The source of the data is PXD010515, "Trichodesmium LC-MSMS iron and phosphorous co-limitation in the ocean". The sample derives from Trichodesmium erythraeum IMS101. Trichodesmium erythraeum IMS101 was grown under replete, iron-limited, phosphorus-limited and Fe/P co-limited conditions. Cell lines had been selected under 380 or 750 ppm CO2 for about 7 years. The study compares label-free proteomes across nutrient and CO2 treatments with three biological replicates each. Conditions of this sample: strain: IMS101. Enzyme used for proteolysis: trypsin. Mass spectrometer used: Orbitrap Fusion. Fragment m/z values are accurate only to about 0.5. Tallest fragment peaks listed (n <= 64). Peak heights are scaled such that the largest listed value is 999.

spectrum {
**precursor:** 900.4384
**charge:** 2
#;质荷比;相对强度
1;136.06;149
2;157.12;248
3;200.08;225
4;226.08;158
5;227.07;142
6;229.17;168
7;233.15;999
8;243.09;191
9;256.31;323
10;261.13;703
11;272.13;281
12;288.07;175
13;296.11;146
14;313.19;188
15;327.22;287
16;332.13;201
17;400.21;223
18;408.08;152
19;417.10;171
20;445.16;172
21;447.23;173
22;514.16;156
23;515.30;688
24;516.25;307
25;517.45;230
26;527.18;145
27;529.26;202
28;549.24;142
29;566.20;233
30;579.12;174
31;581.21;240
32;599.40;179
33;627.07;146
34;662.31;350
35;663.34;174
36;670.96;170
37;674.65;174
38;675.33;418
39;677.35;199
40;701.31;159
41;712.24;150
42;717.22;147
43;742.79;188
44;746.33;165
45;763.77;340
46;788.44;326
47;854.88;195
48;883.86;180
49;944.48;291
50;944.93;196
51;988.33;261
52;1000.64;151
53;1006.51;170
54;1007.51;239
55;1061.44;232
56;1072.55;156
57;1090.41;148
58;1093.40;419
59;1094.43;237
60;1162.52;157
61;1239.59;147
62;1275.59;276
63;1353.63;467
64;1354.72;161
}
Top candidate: FLADPYSSMIC[Carbamidomethyl]PSAIK
Est. probability: 0.99
Modified residues: carbamidomethylation on C11; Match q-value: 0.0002; From protein: Extracellular solute-binding protein, family 5 (Tery_1920, Q113Z9); Position in protein: 181-196; Organism: Trichodesmium erythraeum; Observed mass: 1798.862 Da
Assignments: y5 515.30 | y6 675.33 | y7 788.44 | y9 1006.51 | y10 1093.40 | y12 1353.63 | y12(2+) 677.35 | b2 261.13 | b3 332.13 | b4 447.23 | y3-H2O 313.19 | y4-H2O 400.21 | y11-NH3 1239.59 | b2-H2O 243.09 | a2 233.15 | imm(Y) 136.06 | y5 iso1 516.25 | y10 iso1 1094.43 | y12 iso1 1354.72